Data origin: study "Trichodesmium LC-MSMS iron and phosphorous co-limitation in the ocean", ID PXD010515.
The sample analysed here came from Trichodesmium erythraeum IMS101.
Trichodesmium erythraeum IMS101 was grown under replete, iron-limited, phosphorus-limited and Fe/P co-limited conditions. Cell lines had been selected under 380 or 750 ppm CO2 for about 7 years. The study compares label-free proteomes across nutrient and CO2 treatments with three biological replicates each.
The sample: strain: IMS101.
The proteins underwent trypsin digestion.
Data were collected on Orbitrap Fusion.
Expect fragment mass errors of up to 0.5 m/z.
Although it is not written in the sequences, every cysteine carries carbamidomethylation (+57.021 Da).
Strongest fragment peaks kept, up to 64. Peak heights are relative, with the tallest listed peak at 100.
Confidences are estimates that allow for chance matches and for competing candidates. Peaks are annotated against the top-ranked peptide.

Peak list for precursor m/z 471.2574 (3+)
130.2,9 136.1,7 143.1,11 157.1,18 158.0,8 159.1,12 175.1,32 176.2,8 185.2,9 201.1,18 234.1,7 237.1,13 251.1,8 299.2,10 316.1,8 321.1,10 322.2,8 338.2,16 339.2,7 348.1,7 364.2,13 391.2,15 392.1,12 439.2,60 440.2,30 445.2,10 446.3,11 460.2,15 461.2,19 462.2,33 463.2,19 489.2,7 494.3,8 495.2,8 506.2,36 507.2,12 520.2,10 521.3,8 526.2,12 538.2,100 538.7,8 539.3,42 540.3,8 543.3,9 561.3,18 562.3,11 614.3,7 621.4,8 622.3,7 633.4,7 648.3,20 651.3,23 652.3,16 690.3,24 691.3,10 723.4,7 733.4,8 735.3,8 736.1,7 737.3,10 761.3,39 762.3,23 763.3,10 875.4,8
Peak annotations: 175.1 -> y1, 338.2 -> y2, 439.2 -> y3, 538.2 -> y4, 651.3 -> y5, 614.3 -> y10^2+, 299.2 -> b3, 446.3 -> b4, 561.3 -> b5, 690.3 -> b6, 761.3 -> b7, 321.1 -> y2-NH3, 520.2 -> y4-H2O, 543.3 -> b5-H2O, 136.1 -> immonium Y, 691.3 -> b6 13C, 762.3 -> b7 13C
Peptide matches:
1) KGLFDEAIVTYR (99%)
Mass error: -0.2 ppm
Bonds covered: 10 of 11
Protein match: TPR repeat (Tery_1499, Q115N9)
Taxon: Trichodesmium erythraeum
Order not shown by the fragments: K1-G2